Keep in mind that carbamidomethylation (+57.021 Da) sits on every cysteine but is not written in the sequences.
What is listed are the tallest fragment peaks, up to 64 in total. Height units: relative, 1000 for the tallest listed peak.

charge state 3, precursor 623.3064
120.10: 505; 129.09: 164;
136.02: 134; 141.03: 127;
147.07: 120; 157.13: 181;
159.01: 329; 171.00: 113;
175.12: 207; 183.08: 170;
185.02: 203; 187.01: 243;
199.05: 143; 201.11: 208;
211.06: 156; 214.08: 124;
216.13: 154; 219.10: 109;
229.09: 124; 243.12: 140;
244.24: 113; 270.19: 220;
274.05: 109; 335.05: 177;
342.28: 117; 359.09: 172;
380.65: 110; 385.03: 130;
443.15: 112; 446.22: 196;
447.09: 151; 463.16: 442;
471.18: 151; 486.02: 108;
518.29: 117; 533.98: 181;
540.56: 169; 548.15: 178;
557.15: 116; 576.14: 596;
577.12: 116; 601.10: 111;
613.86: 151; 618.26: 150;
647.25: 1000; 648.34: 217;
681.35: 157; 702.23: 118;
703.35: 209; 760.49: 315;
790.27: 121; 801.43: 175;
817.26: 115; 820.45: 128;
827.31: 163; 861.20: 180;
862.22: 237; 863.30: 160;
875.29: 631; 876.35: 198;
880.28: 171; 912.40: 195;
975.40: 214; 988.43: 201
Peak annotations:
175.12  y1 +R
335.05  y2 +C
463.16  y3 +Q
576.14  y4 +I
647.25  y5 +A
760.49  y6 +I
380.65  y6^2
875.29  y7 +D
988.43  y8 +L
187.01  b2 +GE
274.05  b3 +S
880.28  b8
703.35  b13^2
975.40  b9-H2O
159.01  a2
120.10  imm F
577.12  y4 M+1
648.34  y5 M+1
876.35  y7 M+1
Best match: GESMFSQLLDIAIQCR - almost certain
Calculated mass: 1866.8968 Da | Error: +0.3 ppm | Intensity explained: 47% | Backbone bonds with an ion: 10 of 15 | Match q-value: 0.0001 | Protein match: Kinesin-like protein Klp10A (Klp10A, Q960Z0) | Residues: 763-778 | Protein's organism: Drosophila melanogaster | Observed mass: 1866.897 Da

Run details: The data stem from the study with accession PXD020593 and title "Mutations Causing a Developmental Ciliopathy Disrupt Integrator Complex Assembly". Organisms in this study: Drosophila melanogaster and Homo sapiens. Experimental condition: strain: S2. Peptides were produced with trypsin as the protease. Measurements were performed with Orbitrap Fusion as the instrument. Expect fragment mass errors of up to 0.5 m/z.